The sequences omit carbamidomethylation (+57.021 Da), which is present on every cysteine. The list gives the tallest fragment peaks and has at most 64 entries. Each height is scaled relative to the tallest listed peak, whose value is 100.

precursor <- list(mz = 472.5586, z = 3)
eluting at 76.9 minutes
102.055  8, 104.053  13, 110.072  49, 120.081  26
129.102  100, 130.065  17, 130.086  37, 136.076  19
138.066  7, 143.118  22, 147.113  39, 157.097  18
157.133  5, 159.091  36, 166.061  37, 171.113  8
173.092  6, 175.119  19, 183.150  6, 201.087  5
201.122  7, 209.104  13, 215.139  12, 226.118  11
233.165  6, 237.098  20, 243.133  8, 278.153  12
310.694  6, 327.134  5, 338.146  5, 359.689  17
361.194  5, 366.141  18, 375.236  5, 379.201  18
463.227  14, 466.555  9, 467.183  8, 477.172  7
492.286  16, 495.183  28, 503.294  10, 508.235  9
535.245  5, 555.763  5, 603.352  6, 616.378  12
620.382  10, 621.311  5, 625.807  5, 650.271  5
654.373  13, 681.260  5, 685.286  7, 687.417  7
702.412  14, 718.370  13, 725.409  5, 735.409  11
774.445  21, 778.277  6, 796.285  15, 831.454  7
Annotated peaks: 147.113 -> y_1 | 278.153 -> y_2 | 379.201 -> y_3 | 492.286 -> y_4 | 620.382 -> y_5 | 310.694 -> y_5^2+ | 735.409 -> y_6 | 625.807 -> y_10^2+ | 166.061 -> b_1 | 237.098 -> b_2 | 366.141 -> b_3 | 495.183 -> b_4 | 681.260 -> b_5 | 796.285 -> b_6 | 129.102 -> y_1-18 | 130.086 -> y_1-17 | 361.194 -> y_3-18 | 603.352 -> y_5-17 | 359.689 -> y_6-17^2+ | 477.172 -> b_4-18 | 778.277 -> b_6-18 | 138.066 -> a_1 | 209.104 -> a_2 | 338.146 -> a_3 | 466.555 -> precursor-18^3+ | 173.092 -> int(AE-28) | 201.087 -> int(AE) | 215.139 -> int(IT) | 102.055 -> immonium E | 104.053 -> immonium M | 110.072 -> immonium H | 159.091 -> immonium W
Call: [Formyl]-HAEEWDKITMK
Est. probability: 0.85
Other contenders: something else - 0.15
Modifications: formylation on the N-terminus; Formula: C62H94N16O20S; Theoretical neutral mass: 1414.6551 Da; Mass error: -0.8 ppm; Intensity explained: 63%; Bonds covered: 10 of 10; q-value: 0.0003; Protein: Amine oxidase [flavin-containing] A (Maoa, Q64133); Position in protein: 148-158; Protein's organism: Mus musculus; Order taken from the database: none

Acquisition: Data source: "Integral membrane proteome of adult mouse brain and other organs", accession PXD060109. Organism: Mus musculus. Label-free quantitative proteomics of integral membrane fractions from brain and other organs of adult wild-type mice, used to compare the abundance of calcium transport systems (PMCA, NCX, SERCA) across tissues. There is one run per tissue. Conditions of this sample: genotype: wild type; material: intestine; extract: integral membrane fraction (carbonate-extracted); time: adult. The digest was prepared with trypsin.